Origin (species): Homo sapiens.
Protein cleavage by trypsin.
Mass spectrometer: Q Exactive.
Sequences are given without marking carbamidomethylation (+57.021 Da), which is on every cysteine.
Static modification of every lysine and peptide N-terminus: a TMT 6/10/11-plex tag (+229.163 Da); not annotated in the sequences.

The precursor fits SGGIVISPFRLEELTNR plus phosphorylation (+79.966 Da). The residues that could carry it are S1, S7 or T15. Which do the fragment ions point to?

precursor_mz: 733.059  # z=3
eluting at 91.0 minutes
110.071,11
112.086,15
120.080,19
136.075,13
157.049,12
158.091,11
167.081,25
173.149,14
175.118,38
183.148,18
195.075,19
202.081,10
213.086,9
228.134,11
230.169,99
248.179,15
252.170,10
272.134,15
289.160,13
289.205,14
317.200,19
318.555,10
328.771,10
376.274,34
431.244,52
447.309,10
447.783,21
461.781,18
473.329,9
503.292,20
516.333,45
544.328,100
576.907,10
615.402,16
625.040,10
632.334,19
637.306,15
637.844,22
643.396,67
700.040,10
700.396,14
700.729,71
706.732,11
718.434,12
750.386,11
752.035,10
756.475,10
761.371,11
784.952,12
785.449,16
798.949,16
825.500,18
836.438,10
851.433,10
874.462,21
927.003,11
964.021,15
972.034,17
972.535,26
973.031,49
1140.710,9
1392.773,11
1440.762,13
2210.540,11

Result: site S7, SGGIVIS(ph)PFRLEELTNR. S7 fits b3 at 431.244, b4 at 544.328 and b5 at 643.396; the alternative, S1, fails to. It is S7, and not T15, that fits y4 at 503.292, y10²⁺ at 637.844 and y7 at 874.462.

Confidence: near certain, 99%
Peak identities:
y1	175.118
y2	289.160
y4	503.292
y5	632.334
y6	761.371
y7	874.462
y10²⁺	637.844
b1	317.200
b3	431.244
b4	544.328
b5	643.396
b6	756.475
y1-NH3	158.091
y2-NH3	272.134
b7-H3PO4	825.500
b13-H3PO4²⁺	798.949
a1	289.205
a4	516.333
a5	615.402
prec-H3PO4³⁺	700.396
internal GGI	228.134
R-NH3 immonium	112.086
F immonium	120.080
whole tag	230.169